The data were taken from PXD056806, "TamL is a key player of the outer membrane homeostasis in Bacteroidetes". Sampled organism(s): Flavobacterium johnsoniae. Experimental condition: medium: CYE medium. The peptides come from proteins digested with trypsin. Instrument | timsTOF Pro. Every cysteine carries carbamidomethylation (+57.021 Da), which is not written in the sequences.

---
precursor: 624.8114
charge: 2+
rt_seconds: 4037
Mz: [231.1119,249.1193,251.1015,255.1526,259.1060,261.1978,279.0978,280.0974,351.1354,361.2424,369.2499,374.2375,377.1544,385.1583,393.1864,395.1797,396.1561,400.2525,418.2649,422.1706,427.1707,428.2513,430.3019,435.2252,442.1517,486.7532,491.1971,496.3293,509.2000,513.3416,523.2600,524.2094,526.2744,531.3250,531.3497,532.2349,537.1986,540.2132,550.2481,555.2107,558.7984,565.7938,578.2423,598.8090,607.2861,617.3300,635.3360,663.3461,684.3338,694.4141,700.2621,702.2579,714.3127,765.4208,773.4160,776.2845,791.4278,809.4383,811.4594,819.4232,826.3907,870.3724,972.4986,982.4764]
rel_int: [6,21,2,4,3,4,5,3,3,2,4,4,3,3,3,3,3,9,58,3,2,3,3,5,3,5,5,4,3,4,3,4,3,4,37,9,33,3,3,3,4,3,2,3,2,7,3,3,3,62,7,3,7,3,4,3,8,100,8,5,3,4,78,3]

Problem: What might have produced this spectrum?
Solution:
#1 EFYDYIGTLK - high

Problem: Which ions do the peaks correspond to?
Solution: a2 = 249.1193, internal YD-CO = 251.1015, b2-H2O = 259.1060, internal YD = 279.0978, y3 = 361.2424, y4-H2O = 400.2525, y4 = 418.2649, b3-H2O = 422.1706, internal YIGT = 435.2252, y8^2+ = 486.7532, y5-H2O = 513.3416, y5 = 531.3497, b4-H2O = 537.1986, b4 = 555.2107, y6 = 694.4141, b5-H2O = 700.2621, y7-H2O = 791.4278, y7 = 809.4383, b7-H2O = 870.3724, y8 = 972.4986

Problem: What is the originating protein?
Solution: GldM (gldM, Q5EGM3), residues 88 to 97; it is shared, with other genes numbering 1.

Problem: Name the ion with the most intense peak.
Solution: m/z 809.4383 represents y7, namely the last 7 residues (DYIGTLK), charge 1+.

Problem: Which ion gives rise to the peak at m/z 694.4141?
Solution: What appears at m/z 694.4141 is y6, namely the last 6 residues (YIGTLK), charge 1+.

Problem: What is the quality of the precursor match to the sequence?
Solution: Taking 624.8110 as the calculated m/z, the error equals +0.7 ppm.